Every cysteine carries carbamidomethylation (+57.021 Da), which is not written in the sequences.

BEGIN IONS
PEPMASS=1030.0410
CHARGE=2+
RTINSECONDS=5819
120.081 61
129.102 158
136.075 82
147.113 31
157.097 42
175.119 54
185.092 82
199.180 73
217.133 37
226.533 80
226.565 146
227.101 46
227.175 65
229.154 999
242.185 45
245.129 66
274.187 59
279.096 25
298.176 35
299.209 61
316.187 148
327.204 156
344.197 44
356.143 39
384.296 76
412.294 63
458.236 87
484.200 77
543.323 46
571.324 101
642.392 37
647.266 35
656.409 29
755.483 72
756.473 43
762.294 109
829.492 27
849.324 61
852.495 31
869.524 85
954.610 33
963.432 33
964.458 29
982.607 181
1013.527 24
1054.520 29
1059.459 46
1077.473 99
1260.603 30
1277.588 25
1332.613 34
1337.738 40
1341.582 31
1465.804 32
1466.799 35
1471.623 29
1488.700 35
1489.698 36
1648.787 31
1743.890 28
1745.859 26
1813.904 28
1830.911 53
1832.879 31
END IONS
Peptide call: LKGIPFVNLPEEQYDSPL
Confidence in the match: secure
Modifications: none
Precursor error: +0.0 ppm
Bonds covered: 11 of 17
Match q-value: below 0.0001
Organism: Fervidobacterium pennivorans
Observed mass: 2058.067 Da
Residues whose order the peaks leave open: L1-K2, P5-F6, P10-E12, Y14-D15, P17-L18
Ions assigned: immonium F 120.081, immonium Y 136.075, internal-SP-CO 157.097, internal-SP 185.092, internal-PF-CO 217.133, internal-PE 227.101, y2 229.154, b2 242.185, internal-PF 245.129, internal-YD 279.096, y3-H2O 298.176, b3 299.209, y3 316.187, internal-VNL 327.204, internal-PFV 344.197, internal-PEE 356.143, a4 384.296, b4 412.294, internal-PFVN 458.236, internal-PEEQ 484.200, internal-PFVNL 571.324, internal-PEEQY 647.266, b6 656.409, b7 755.483, internal-PEEQYD 762.294, b8-NH3 852.495, b8 869.524, a9 954.610, b9 982.607, y9-H2O 1059.459, y9 1077.473, b12 1337.738, b13 1465.804, b13 isotope 1466.799, b15 1743.890, b16-NH3 1813.904, b16 1830.911

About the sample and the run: This sample is of Fervidobacterium pennivorans DSM 9078 origin. The study asks which enzymes the thermophilic anaerobe Fervidobacterium pennivorans DSM 9078 uses to degrade chicken feather keratin. Cells were grown with feather or glucose as the sole carbon source, and both the cellular proteome and the exoproteome were analysed by label-free shotgun proteomics. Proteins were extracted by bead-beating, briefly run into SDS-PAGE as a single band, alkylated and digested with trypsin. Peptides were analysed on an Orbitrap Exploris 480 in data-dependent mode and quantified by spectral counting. Sample conditions: strain: DSM 9078; genome: CP003260. Digested with trypsin. Measurements were performed with Orbitrap Exploris 480 as the instrument.